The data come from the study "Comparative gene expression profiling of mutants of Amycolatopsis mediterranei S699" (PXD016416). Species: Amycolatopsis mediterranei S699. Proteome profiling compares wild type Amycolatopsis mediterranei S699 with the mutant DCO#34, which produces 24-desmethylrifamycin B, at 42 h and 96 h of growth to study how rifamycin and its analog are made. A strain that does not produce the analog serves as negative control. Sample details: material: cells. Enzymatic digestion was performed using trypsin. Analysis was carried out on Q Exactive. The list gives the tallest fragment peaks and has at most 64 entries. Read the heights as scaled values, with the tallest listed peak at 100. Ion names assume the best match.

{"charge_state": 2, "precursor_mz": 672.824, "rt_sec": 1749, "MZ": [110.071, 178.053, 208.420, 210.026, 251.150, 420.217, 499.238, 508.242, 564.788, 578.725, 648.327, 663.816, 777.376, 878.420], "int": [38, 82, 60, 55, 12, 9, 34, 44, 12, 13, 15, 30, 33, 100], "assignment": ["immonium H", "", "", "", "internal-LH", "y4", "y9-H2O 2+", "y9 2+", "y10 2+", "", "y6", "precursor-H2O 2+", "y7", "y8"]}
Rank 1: TDLHTEIDTSGR (very strong)
Share of listed intensity explained: 61%
From protein: FO synthase (fbiC, A0A9R0P3F5)
Residues: 428-439
Taxon: Amycolatopsis mediterranei
Neutral mass: 1343.633 Da
Residues whose order the peaks leave open: T1-D2, I7-D8, T9-R12